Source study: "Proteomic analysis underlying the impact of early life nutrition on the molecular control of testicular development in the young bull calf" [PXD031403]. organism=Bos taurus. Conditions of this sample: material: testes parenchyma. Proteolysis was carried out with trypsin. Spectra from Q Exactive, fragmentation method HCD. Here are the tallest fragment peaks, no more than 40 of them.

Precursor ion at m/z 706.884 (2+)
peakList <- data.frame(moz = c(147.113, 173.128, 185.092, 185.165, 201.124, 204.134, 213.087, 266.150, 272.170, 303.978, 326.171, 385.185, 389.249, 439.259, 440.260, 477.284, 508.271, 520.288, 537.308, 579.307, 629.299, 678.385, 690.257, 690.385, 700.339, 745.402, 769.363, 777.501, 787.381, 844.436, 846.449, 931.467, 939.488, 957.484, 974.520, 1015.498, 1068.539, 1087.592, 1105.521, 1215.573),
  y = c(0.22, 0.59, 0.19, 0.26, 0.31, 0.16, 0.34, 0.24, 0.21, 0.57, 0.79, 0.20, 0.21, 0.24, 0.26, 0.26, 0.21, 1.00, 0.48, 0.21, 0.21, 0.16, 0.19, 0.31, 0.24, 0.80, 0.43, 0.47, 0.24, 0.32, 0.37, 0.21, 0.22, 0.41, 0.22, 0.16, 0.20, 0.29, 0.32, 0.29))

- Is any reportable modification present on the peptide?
  None.

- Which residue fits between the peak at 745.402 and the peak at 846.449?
  It works out to 101.047, which fits threonine (T) (residue mass 101.048).

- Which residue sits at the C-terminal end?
  Lysine, written K.

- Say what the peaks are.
  y1 +K at 147.11; y6 at 745.40; y7 +T at 846.45; y9 +LQ at 1087.59; b2 +DP at 213.09; b3 +L at 326.17; b4 +L at 439.26; y8-NH3 at 957.48; a2 at 185.09; int. PPA at 266.15

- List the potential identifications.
  1. DPLLQTPPAWFK, 99%